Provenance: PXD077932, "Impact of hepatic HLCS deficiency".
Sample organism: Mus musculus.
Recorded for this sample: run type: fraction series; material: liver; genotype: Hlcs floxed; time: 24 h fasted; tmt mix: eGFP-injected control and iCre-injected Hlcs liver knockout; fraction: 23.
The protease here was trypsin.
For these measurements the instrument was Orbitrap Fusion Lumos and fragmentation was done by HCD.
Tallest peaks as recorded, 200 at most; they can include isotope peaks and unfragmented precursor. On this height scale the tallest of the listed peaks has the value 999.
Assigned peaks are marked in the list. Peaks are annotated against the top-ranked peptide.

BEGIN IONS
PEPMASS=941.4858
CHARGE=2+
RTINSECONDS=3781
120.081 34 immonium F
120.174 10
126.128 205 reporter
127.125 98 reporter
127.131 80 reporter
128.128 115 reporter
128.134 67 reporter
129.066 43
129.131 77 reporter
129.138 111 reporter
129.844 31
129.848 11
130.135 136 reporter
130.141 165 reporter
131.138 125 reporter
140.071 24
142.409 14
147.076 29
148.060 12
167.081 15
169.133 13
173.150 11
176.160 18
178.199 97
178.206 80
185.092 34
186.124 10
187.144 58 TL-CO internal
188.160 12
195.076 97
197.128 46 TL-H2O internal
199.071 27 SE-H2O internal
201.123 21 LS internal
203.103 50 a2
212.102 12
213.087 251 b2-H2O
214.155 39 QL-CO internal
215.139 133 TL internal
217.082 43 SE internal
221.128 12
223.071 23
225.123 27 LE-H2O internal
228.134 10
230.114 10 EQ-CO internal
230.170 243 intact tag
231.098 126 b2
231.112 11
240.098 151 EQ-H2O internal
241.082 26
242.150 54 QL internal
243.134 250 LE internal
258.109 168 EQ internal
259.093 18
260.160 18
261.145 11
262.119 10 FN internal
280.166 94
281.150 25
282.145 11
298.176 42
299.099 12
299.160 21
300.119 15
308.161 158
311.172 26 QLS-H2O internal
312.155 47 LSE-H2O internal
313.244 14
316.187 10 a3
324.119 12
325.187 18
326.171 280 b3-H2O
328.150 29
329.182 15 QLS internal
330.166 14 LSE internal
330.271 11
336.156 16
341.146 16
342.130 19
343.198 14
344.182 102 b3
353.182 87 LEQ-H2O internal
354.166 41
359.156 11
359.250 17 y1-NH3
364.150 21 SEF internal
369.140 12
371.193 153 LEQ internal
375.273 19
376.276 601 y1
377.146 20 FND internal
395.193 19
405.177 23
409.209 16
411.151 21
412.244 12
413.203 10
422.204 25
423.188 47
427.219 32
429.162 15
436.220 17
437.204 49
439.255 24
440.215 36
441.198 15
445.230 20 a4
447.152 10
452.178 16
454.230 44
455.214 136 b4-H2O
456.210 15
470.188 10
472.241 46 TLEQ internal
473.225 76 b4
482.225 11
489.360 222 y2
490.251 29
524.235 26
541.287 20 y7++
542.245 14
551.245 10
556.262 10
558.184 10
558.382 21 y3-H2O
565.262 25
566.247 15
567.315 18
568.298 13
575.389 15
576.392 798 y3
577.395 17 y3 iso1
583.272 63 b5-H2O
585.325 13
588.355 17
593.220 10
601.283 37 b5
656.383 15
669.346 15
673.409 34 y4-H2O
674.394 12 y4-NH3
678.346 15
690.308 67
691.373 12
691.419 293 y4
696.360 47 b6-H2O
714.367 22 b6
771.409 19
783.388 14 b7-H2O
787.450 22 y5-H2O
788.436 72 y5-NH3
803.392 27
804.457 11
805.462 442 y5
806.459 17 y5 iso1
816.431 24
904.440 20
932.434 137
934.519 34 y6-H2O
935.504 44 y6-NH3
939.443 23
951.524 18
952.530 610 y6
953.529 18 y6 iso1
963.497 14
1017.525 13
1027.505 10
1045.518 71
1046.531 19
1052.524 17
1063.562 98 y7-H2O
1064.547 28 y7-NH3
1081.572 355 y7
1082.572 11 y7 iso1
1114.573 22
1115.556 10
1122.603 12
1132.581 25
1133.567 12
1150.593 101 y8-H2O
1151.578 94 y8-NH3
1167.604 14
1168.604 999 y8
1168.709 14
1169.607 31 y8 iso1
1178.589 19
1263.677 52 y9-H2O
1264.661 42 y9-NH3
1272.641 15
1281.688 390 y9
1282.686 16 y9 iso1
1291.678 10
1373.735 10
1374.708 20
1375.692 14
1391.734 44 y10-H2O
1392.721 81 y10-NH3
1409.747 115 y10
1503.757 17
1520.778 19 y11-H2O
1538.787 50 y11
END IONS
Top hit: ETLEQLSEFNDSLK[TMT6plex]
Match probability: 0.99
Modifications: a TMT 6/10/11-plex tag on K14; Formula: C79[13C]4H133N18[15N]O30; Calculated mass: 1880.9570 Da; Cleavages seen: 12 of 13; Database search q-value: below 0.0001; Protein: Protein LZIC (Lzic, Q8K3C3); Location: 48-61; Species: Mus musculus; Order not fixed by the main ion series: E1-T2